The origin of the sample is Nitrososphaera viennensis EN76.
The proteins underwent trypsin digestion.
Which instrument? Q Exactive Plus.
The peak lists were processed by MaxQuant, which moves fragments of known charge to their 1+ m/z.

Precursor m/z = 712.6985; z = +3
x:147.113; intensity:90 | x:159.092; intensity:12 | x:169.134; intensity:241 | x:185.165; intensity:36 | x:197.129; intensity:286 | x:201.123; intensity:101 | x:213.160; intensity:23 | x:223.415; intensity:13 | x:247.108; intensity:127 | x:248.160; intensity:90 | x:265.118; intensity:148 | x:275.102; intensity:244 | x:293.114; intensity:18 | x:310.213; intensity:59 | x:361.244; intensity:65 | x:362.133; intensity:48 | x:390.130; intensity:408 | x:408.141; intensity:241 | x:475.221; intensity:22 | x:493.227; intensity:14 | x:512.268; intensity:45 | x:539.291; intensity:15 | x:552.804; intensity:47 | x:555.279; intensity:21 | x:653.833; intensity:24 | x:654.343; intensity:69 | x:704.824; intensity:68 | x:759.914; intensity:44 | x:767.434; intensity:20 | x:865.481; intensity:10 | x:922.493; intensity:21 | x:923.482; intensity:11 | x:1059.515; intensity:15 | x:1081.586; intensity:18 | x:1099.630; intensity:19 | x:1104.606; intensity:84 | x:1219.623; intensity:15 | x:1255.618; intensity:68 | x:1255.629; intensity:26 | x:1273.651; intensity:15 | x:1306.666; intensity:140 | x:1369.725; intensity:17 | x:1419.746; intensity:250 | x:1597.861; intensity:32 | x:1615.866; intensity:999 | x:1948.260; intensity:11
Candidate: EYDIPVISDGGIRTSGDLTK, 99%
Elemental formula: C92H150N24O34
Theoretical neutral mass: 2135.0746 Da
Error: -0.4 ppm
Share of listed intensity explained: 85%
Backbone bonds with an ion: 11 of 19
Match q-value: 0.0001
Annotation:
y1 147.11
int PV-CO 169.13
int VI-CO 185.17
int PV 197.13
int IS 201.12
int VI 213.16
y2 248.16
a2 265.12
b2-H2O 275.10
b2 293.11
int IPV 310.21
y3 361.24
b3-H2O 390.13
b3 408.14
int PVISD 512.27
y11++ 552.80
y13++ 653.83
y15++ 759.91
y18++ 922.49
y11 1104.61
y12 1219.62
y13 1306.67
y14 1419.75
y16-H2O 1597.86
y16 1615.87